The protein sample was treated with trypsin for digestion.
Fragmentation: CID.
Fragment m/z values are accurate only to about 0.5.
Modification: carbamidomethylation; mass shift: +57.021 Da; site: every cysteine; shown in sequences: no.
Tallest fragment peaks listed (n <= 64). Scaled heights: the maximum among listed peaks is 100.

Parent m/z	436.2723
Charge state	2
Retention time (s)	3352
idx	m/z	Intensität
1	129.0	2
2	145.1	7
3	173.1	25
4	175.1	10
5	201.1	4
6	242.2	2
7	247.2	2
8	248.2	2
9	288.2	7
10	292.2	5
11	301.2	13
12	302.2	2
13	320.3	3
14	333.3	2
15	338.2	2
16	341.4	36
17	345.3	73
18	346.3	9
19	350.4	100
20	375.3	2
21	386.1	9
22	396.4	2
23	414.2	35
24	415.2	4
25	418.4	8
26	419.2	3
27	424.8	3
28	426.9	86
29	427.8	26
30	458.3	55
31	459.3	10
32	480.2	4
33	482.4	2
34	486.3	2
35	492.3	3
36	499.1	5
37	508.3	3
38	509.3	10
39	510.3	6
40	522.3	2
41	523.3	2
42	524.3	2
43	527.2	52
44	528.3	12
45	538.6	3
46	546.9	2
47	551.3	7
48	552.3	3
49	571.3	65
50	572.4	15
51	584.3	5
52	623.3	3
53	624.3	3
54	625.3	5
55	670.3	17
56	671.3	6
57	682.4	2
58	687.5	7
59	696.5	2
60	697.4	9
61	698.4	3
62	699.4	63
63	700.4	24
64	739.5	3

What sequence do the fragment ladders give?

The precursor is at m/z 436.2723, its charge is 2+, and its neutral mass is 870.530 Da.

y series | from C-terminus | start H2O + H+ (19.018):
y1 175.1: +156.1 = R
y2 288.2: +113.1 = L/I
y3 345.3: +57.1 = G
y4 458.3: +113.0 = L/I
y5 571.3: +113.0 = L/I
y6 699.4: +128.1 = K/Q
Difference between MH+ and the last y ion: 172.1 = tentatively A + T, or D + G, order unknown

b series from the N-terminal end, starting value H+ (1.007):
b2 173.1: +172.1 = tentatively A + T, or D + G, order unknown
b3 301.2: +128.1 = K/Q
b4 414.2: +113.0 = L/I
b5 527.2: +113.0 = L/I
b6 584.3: +57.1 = G
b7 697.4: +113.1 = L/I
From the final b ion to the whole peptide (MH+ minus water): 156.1 = R

Sequence with mass gaps: (172.1 Da)(K/Q)LLGLR. Mass does not tell L from I, so L stands for either.

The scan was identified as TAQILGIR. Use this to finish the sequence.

- TA: calculated 172.085, observed 172.1
The peptide's calculated mass is 870.529 Da.

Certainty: confident
Explained peaks: {"350.4": "y6++", "426.9": "prec-H2O++", "345.3": "y3", "571.3": "y5", "699.4": "y6", "458.3": "y4", "527.2": "b5", "414.2": "b4", "173.1": "b2", "700.4": "y6 isotope", "572.4": "y5 isotope", "301.2": "b3", "528.3": "b5 isotope", "175.1": "y1", "459.3": "y4 isotope", "509.3": "b5-H2O", "386.1": "y7++", "697.4": "b7", "145.1": "a2", "288.2": "y2", "584.3": "b6", "415.2": "b4 isotope", "698.4": "b7 isotope", "682.4": "y6-NH3"}